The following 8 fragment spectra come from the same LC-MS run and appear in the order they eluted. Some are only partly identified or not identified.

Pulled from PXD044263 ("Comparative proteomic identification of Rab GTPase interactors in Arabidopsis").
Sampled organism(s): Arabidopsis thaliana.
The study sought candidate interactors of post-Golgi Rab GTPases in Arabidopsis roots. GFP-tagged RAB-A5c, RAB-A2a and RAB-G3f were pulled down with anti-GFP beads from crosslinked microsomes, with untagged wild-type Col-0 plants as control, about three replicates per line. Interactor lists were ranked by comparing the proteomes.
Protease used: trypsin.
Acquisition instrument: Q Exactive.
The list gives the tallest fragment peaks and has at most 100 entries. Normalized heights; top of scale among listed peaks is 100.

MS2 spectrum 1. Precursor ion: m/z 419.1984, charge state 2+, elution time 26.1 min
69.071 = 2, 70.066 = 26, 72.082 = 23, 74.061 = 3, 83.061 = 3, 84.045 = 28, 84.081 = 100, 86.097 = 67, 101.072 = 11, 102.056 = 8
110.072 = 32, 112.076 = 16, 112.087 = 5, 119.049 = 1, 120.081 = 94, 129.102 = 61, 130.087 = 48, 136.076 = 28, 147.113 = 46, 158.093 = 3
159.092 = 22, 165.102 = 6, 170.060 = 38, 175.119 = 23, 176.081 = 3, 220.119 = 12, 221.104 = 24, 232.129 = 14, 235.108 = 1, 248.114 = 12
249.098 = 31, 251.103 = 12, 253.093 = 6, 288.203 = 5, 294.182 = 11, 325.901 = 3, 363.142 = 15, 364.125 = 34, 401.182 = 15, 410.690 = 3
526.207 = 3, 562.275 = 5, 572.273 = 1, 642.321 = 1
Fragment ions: none
Rank 1: no confident match

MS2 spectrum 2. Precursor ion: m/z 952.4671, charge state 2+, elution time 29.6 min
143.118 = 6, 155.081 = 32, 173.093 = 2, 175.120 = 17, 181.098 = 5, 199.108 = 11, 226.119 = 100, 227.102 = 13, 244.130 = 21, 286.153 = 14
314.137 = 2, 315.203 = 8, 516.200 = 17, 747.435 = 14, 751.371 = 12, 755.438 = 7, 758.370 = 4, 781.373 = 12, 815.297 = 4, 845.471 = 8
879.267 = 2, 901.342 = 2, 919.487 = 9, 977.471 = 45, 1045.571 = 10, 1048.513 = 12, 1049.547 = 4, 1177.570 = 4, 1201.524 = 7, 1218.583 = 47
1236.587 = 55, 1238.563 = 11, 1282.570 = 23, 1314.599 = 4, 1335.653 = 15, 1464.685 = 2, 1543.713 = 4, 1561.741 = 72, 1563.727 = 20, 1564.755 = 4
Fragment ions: none
Rank 1: no peptide assigned

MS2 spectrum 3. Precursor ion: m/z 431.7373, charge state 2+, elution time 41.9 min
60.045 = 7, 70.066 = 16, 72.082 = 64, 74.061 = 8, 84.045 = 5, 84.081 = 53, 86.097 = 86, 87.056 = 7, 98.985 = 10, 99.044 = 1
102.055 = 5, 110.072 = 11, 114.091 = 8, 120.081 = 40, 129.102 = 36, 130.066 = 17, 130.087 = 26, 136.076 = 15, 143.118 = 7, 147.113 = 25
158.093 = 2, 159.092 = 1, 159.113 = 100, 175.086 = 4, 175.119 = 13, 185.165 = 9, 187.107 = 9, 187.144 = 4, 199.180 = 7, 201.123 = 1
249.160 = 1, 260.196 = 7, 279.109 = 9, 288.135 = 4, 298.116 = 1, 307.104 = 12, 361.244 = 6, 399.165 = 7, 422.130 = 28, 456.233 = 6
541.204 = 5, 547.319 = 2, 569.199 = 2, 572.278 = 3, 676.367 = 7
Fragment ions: {"y1 +K": 147.113, "y2 +I": 260.196, "y3 +T": 361.244, "y4 +W": 547.319, "y5 +E": 676.367, "b2 +SV": 187.107, "y1-H2O": 129.102, "y1-NH3": 130.087, "a1": 60.045, "a2": 159.113, "WT internal": 288.135, "imm. V": 72.082, "imm. T": 74.061, "imm. E-H2O": 84.045, "imm. K-NH3": 84.081, "imm. L/I": 86.097, "imm. E": 102.055, "imm. W": 159.092}
Rank 1: SVEWTIK
P(correct): 80%
Could also be: another sequence or form (confidence 20%)

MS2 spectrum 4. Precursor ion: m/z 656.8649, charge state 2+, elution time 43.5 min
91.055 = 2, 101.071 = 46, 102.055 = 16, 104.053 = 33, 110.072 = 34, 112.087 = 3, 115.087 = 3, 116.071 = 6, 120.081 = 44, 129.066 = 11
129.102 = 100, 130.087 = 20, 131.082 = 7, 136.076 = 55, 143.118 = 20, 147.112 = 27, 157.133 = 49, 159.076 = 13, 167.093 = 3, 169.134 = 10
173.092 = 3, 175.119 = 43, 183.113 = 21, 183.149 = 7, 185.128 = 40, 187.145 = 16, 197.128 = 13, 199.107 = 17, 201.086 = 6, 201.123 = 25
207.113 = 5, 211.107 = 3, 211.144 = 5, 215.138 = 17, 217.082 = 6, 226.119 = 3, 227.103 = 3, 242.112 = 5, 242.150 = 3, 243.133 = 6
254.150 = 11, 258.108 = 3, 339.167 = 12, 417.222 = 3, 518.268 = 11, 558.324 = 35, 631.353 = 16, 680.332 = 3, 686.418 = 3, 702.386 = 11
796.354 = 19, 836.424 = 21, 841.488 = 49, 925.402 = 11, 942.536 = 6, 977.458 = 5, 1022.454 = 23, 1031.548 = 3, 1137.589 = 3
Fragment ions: none
Rank 1: unidentified

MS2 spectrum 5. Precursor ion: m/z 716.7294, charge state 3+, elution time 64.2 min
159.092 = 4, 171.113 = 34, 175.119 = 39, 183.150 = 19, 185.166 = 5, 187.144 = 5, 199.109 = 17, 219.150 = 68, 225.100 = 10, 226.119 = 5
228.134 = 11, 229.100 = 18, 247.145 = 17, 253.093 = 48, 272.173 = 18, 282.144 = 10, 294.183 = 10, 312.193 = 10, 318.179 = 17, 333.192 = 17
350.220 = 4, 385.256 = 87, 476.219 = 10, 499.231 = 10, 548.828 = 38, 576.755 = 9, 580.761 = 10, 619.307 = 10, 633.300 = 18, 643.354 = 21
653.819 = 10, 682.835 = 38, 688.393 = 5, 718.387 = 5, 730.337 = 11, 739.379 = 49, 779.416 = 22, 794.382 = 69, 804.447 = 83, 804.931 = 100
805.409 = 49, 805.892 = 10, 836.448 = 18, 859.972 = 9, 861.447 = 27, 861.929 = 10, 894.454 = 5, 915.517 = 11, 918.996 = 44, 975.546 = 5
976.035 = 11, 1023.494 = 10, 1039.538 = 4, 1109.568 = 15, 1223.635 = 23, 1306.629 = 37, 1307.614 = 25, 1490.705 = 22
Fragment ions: {"y1 +R": 175.119, "y2 +P": 272.173, "y3 +L": 385.256, "y9++": 548.828, "y14++": 804.447, "y16++ +TQ": 918.996, "y17++ +L": 975.546, "b2 +TP": 199.109, "b3 +L": 312.193, "b3-H2O": 294.183, "a2": 171.113}
Rank 1: TPLTQPGLEDERVVIDLPR
P(correct): 90%
Theoretical neutral mass: 2147.1586 Da
Order not shown by the fragments: T1-P2, T4-Q5, P6-D10, E11-D16
Likely co-fragmented peptide: FVLGGSPPSPWEDFQSNRK, charge 3, m/z 716.69; its peaks: b2 247.145, y6 779.416, y8 1023.494, y10 1306.629, y12 1490.705

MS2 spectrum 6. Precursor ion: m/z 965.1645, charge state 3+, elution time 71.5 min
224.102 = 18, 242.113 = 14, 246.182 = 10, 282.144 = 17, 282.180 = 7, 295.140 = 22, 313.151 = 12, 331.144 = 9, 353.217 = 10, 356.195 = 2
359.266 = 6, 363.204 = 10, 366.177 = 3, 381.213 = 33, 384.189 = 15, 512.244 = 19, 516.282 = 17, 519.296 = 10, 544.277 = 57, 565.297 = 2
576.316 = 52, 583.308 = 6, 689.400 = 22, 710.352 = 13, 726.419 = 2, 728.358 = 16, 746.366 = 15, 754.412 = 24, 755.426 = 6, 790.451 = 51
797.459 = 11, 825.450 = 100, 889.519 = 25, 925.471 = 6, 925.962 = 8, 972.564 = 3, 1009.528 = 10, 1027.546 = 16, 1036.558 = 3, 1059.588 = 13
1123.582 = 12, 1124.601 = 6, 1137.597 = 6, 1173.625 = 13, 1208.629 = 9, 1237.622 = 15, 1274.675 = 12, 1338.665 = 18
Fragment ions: {"y2 +VK": 246.182, "y4 +IC(cam)": 519.296, "y6++ +LE": 381.213, "b22++": 1123.582, "b9-H2O": 925.471}
Rank 1: C(cam)GSTKPGRVGRFVTMATAASPLEIC(cam)VK
P(correct): 50%
Could also be: another sequence or form (confidence 50%)

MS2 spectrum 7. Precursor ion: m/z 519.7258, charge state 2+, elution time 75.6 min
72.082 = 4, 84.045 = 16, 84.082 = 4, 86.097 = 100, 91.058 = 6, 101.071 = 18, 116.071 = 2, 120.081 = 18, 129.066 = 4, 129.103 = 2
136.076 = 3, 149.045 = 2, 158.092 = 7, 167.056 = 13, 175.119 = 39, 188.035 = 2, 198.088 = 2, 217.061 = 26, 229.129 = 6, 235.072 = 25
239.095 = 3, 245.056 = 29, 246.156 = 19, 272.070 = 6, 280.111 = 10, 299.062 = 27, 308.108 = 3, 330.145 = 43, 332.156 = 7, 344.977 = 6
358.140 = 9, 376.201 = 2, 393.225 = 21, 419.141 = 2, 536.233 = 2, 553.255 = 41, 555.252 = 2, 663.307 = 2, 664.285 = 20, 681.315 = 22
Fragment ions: none
Rank 1: unidentified

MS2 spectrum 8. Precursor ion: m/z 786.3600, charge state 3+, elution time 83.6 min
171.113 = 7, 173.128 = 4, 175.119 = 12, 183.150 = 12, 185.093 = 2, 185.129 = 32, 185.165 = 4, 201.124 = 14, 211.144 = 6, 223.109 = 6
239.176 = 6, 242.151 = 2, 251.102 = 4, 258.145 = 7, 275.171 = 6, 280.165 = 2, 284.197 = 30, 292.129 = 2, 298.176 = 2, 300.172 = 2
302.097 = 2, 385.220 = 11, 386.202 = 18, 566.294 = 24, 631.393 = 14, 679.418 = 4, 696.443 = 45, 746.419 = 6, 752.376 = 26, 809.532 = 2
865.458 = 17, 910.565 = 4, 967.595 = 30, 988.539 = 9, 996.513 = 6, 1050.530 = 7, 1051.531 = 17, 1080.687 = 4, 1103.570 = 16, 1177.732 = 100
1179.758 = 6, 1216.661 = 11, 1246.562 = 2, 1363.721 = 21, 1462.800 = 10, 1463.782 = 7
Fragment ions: none
Rank 1: unassigned